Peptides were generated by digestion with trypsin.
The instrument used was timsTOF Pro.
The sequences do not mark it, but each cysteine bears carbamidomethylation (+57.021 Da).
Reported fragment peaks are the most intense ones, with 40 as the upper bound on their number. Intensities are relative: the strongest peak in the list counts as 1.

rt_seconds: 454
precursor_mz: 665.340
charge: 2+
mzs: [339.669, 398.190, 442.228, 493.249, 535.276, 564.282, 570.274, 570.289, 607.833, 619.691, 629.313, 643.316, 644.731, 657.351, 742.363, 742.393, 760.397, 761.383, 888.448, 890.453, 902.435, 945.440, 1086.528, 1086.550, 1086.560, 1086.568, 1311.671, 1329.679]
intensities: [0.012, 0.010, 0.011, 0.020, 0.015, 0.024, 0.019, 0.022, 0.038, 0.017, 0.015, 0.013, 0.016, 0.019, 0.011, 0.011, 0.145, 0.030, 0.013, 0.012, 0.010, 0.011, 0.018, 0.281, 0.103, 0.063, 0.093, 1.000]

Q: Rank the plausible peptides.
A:
- DKPTQPVAGGMTK, probability 99%

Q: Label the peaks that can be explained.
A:
y5+ 493.249
y6+ +A 564.282
y8+ +PV 760.397
y9+ +Q 888.448
y11+ +PT 1086.560
y12++ +K 607.833
b4+ 442.228
b5+ +Q 570.289
y8-H2O+ 742.393
y11-NH3++ 535.276
prec+ 1329.679